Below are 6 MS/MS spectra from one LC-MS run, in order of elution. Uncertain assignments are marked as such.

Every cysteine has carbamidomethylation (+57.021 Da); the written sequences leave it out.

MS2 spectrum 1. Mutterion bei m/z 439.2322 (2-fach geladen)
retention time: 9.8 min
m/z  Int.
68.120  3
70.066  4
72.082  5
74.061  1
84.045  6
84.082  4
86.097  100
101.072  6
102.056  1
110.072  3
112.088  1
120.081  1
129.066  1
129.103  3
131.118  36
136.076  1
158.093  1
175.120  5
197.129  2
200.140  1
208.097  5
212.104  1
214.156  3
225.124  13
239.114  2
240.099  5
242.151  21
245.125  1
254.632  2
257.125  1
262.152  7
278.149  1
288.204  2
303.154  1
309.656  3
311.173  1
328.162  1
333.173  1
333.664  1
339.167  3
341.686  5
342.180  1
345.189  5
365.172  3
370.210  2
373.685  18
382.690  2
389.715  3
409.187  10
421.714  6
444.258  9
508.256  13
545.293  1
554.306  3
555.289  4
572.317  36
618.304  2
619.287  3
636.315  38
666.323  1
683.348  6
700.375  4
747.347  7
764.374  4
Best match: LQQVM(+15.99)SR, probability 0.99
Precursor error: +1.3 ppm
Bond coverage: 6 of 6
Protein match: Spectrin beta chain, erythrocytic (SPTB, P11277)
Marked peaks: immonium V at 72.082, immonium Q-NH3 at 84.045, immonium L/I at 86.097, immonium Q at 101.072, immonium R-NH3 at 112.088, y1-NH3 at 158.093, y1 at 175.120, a2 at 214.156, b2-NH3 at 225.124, b2 at 242.151, y2-NH3 at 245.125, y4 2+ at 254.632, int QQ at 257.125, y2 at 262.152, y5-H2O 2+ at 309.656, y3-CH4SO at 345.189, b3 at 370.210, y6-H2O 2+ at 373.685, y6 2+ at 382.690, y3 at 409.187, y4-CH4SO at 444.258, y4 at 508.256, y5-CH4SO at 572.317, y5-H2O at 618.304, y5-NH3 at 619.287, y5 at 636.315, y6-CH4SO at 700.375, y6-NH3 at 747.347, y6 at 764.374

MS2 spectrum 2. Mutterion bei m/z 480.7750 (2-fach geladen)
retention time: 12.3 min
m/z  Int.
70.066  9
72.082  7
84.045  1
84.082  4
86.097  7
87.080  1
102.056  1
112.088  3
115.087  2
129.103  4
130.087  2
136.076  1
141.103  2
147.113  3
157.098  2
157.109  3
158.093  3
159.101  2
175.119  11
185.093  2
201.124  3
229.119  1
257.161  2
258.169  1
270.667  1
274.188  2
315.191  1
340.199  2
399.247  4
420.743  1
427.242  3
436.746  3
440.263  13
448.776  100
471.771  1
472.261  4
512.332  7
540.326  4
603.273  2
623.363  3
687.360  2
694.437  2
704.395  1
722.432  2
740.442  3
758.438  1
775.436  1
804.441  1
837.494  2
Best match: RGNVIM(+15.99)VR, probability 0.99
Precursor error: +2.1 ppm
Bond coverage: 5 of 7
Protein match: Ankyrin-1 (ANK1, P16157)
Marked peaks: immonium V at 72.082, immonium L/I at 86.097, immonium R-NH3 at 112.088, y1-H2O at 157.109, y1-NH3 at 158.093, y1 at 175.119, y2-NH3 at 257.161, b5 2+ at 270.667, y2 at 274.188, a4 at 399.247, b4 at 427.242, precursor-CH4SO 2+ at 448.776, precursor-H2O 2+ at 471.771, precursor-NH3 2+ at 472.261, a5 at 512.332, b5 at 540.326, b6-CH4SO at 623.363, b6 at 687.360, b7-CH4SO at 722.432, y7-CH4SO at 740.442, y7 at 804.441

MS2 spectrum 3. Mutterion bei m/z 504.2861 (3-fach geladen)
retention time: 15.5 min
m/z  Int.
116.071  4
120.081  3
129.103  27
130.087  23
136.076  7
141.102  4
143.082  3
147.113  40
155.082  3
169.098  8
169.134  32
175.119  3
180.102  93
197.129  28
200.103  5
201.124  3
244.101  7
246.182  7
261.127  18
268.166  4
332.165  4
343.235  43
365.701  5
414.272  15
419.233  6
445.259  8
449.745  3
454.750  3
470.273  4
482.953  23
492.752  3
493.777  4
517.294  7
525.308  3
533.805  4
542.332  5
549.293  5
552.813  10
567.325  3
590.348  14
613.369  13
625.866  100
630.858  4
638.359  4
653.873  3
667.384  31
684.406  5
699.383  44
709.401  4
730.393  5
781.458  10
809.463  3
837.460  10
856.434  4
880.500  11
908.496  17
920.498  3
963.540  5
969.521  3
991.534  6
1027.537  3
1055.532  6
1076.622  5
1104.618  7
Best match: LM(+15.99)ALREPAAQAPVK, probability 0.99
Precursor error: +1.8 ppm
Bond coverage: 12 of 13
Marked peaks: y1-H2O at 129.103, y1-NH3 at 130.087, int PA-CO at 141.102, int AA at 143.082, y1 at 147.113, int PA at 169.098, b2-CH4SO at 197.129, int AQ at 200.103, y2 at 246.182, b2 at 261.127, b3-CH4SO at 268.166, b3 at 332.165, y3 at 343.235, b6 2+ at 365.701, y4 at 414.272, b8 2+ at 449.745, int ALRE at 470.273, precursor-CH4SO 3+ at 482.953, y5-NH3 at 525.308, y10 2+ at 533.805, y5 at 542.332, b10 2+ at 549.293, y11 2+ at 590.348, y6 at 613.369, y12 2+ at 625.866, y7-NH3 at 667.384, y7 at 684.406, y13 2+ at 699.383, b6 at 730.393, y8 at 781.458, b9 at 969.521, b11-CH4SO at 1104.618

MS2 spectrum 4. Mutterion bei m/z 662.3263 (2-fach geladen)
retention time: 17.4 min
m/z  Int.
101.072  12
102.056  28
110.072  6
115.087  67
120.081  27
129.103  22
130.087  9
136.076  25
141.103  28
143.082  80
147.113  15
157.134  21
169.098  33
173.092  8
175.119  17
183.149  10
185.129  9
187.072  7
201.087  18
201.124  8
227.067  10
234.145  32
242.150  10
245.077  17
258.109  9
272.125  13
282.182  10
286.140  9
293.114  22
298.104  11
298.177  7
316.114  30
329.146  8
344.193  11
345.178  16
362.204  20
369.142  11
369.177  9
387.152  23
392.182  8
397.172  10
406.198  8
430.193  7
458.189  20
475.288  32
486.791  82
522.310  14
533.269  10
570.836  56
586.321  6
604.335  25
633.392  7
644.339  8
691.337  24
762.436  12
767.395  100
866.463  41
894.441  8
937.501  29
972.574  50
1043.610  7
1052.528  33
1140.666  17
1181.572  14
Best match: AAEDAVYELQSK, probability 0.99
Precursor error: +2.0 ppm
Bond coverage: 10 of 11
Protein match: Envoplakin (EVPL, Q92817)
Marked peaks: immonium Q at 101.072, immonium E at 102.056, a2 at 115.087, y1-H2O at 129.103, y1-NH3 at 130.087, immonium Y at 136.076, b2 at 143.082, y1 at 147.113, int AE-CO at 173.092, int DA at 187.072, int AE at 201.087, int ED-H2O at 227.067, y2 at 234.145, int LQ at 242.150, int ED at 245.077, b3 at 272.125, int DAV at 286.140, int YE at 293.114, int AED-H2O at 298.104, int AED at 316.114, y3-H2O at 344.193, y3-NH3 at 345.178, y3 at 362.204, b4-H2O at 369.142, b4 at 387.152, int VYE at 392.182, int YEL at 406.198, a5 at 430.193, b5 at 458.189, y4 at 475.288, y5-H2O at 586.321, y5 at 604.335, y6 at 767.395, y7 at 866.463, y8 at 937.501, y9 at 1052.528, y10 at 1181.572

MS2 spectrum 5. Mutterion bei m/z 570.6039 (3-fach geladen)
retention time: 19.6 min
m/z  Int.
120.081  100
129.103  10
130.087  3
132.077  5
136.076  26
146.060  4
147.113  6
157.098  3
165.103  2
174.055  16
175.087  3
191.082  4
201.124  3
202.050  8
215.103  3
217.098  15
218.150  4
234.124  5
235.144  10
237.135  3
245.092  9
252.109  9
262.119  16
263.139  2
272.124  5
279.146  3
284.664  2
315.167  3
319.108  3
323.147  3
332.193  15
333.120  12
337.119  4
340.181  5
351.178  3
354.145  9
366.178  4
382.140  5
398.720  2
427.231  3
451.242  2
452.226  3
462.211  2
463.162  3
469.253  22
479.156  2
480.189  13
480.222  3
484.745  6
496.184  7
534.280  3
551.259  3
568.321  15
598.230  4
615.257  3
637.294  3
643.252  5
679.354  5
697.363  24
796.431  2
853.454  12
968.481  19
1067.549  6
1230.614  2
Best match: not identified

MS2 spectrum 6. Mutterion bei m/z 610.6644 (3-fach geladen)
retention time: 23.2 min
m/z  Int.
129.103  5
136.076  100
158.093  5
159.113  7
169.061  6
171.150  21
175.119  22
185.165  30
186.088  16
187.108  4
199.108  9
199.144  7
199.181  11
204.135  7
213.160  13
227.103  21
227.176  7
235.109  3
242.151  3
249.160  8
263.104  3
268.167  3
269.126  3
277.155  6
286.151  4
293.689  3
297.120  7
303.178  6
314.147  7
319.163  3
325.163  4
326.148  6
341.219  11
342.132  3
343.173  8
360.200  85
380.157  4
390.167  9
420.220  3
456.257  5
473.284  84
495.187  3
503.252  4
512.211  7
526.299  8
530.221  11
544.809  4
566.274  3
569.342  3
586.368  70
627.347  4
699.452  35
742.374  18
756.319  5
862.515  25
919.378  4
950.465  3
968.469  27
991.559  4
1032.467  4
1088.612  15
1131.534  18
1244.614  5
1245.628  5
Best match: VIQGQTDPEYLLLGQR, probability 0.99
Precursor error: +1.7 ppm
Bond coverage: 13 of 15
Protein match: Spectrin beta chain, erythrocytic (SPTB, P11277)
Marked peaks: immonium Y at 136.076, y1-NH3 at 158.093, y1 at 175.119, a2 at 185.165, int QG at 186.088, int PE-CO at 199.108, int LL-CO at 199.181, b2 at 213.160, int PE at 227.103, int LL at 227.176, int IQ at 242.151, int YL-CO at 249.160, int YL at 277.155, y2-NH3 at 286.151, y5 2+ at 293.689, y2 at 303.178, int QGQ at 314.147, b3 at 341.219, int DPE at 342.132, y3-NH3 at 343.173, y3 at 360.200, int PEY at 390.167, y4-NH3 at 456.257, y4 at 473.284, int PEYL at 503.252, b5 at 526.299, y9 2+ at 544.809, y5-NH3 at 569.342, y5 at 586.368, b6 at 627.347, y6 at 699.452, b7 at 742.374, y7 at 862.515, b9-H2O at 950.465, b9 at 968.469, y8 at 991.559, y9 at 1088.612, b10 at 1131.534, b11 at 1244.614, b11 13C at 1245.628

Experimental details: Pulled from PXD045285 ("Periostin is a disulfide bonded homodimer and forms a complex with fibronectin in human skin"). This sample is of Homo sapiens origin. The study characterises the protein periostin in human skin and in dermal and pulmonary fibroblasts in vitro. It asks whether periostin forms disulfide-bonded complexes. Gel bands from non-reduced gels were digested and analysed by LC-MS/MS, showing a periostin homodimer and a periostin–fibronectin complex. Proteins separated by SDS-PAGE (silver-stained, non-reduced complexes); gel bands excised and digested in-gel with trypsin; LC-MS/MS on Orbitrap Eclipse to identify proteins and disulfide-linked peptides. Sample conditions: material: skin; fraction: lower gel band. Protein digestion was performed with trypsin. For these measurements the instrument was Orbitrap Eclipse and fragmentation was done by HCD.